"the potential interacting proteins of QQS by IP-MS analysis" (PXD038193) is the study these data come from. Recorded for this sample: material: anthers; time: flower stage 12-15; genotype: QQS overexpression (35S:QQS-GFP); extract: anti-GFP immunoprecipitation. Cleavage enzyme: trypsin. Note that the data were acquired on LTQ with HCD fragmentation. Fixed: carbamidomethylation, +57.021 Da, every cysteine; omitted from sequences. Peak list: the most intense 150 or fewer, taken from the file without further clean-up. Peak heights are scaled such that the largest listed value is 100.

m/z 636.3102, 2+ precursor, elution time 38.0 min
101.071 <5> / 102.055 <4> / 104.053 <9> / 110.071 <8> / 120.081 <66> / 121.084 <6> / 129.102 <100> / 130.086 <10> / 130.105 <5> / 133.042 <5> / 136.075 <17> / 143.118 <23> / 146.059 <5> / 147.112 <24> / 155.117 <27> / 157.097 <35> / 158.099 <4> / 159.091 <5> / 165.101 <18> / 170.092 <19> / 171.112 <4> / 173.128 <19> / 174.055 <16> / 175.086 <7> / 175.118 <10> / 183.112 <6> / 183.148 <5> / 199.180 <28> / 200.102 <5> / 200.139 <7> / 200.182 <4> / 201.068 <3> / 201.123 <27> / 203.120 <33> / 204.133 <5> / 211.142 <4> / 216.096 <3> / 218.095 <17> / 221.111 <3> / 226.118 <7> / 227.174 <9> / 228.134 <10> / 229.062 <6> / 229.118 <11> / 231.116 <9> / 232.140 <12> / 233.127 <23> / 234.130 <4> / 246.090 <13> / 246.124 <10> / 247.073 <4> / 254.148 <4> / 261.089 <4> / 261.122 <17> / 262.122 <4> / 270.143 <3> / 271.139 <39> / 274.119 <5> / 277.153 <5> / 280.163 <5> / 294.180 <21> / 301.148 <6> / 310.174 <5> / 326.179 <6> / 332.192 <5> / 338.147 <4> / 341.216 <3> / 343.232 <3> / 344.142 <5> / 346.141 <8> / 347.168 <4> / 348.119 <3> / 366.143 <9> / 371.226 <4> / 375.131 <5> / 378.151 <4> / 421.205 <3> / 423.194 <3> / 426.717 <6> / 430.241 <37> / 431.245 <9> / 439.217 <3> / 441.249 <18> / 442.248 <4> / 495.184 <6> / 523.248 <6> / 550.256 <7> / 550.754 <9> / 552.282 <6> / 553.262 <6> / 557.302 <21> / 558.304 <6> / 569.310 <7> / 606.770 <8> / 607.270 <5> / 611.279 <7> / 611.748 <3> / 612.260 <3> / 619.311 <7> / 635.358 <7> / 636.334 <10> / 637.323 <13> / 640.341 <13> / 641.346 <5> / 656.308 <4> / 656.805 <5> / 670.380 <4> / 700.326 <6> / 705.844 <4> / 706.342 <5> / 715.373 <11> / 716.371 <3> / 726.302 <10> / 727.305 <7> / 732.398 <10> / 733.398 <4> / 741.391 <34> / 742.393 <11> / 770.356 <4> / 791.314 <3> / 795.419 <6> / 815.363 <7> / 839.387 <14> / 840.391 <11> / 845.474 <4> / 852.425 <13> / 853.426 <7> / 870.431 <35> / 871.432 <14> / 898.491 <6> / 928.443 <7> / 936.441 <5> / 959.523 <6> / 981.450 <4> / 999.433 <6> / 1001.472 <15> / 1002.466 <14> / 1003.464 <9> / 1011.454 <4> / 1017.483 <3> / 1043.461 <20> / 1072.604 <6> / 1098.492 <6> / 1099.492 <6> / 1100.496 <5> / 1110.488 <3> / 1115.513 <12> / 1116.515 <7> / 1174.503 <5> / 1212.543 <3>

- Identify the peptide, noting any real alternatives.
  GVNMETAQFFK
Match probability: 99%

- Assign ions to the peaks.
  a2 129.102
imm F 120.081
b3 271.139
b2 157.097
y7 870.431
y6 741.391
y1 147.112
y2 294.180
y3 441.249
y8 1001.472
y7 isotope 871.432
y5 640.341
y7-18 852.425
y9 1115.513
y6 isotope 742.393
y1-17 130.086
imm M 104.053
y7-18 isotope 853.426
y4 569.310
y9 isotope 1116.515
y4-17 552.282
y9-17 1098.492
y9-17 isotope 1099.492
imm F isotope 121.084
TAQ internal 301.148
y7-18^2 426.717
y9-17 2nd isotope 1100.496
imm Q 101.071
NME internal 375.131
y5 isotope 641.346
a2 isotope 130.105
y2-17 277.153
imm E 102.055
b2 isotope 158.099
AQF internal 347.168
Probably co-isolated: VMDIDFNEYK, charge 2, m/z 637.29; its peaks: b2 231.116, y2 310.174, b3 346.141, y3 439.217, y4 553.262, y5 700.326, y7 928.443, y8 1043.461, y9 1174.503